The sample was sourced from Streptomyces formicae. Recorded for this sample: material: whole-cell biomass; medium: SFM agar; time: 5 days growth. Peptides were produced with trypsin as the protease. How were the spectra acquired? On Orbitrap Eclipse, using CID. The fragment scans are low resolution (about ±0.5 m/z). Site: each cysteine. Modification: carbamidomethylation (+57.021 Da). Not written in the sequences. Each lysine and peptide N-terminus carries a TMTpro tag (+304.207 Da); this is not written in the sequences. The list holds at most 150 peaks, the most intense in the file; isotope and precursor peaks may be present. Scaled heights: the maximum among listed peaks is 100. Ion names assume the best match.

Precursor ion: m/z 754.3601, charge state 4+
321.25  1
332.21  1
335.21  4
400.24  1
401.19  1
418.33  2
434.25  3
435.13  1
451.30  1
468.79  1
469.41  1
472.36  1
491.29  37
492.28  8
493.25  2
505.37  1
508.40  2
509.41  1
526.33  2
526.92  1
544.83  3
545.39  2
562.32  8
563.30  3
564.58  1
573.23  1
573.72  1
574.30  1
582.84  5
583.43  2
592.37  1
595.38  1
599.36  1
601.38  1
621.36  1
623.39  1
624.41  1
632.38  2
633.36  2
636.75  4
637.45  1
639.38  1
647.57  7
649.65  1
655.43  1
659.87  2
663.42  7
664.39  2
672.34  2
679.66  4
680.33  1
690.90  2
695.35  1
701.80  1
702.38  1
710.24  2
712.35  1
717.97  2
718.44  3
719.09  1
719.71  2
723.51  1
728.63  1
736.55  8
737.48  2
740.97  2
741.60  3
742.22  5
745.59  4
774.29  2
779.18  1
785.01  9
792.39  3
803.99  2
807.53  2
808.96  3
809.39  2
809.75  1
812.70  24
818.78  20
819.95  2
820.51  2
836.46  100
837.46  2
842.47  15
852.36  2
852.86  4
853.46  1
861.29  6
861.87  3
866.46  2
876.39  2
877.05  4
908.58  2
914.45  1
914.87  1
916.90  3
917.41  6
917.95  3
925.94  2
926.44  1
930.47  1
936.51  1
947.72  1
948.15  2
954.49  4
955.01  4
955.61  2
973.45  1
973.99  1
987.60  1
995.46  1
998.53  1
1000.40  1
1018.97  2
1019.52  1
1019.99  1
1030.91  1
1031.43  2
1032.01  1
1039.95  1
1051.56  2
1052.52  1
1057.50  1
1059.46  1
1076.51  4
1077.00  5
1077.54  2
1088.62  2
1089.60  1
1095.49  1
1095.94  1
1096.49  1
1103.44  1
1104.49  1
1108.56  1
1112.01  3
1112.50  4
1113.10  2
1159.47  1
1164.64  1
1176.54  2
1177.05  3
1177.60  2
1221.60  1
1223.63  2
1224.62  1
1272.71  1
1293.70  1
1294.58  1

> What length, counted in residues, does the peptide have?
It contains 24 residues.

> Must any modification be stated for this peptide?
No.

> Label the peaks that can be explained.
434.25 is y3+ | 435.13 is y3+ isotope | 491.29 is y4+ | 492.28 is y4+ isotope | 562.32 is y5+ | 563.30 is y5+ isotope | 663.42 is y6+ | 664.39 is y6+ isotope | 792.39 is y7+ | 954.49 is b14++ | 1076.51 is b16++ | 1112.01 is b17++ | 1176.54 is b18++

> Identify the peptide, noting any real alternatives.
{"LSSSQEDLESEELREDAETAGCVR": "secure"}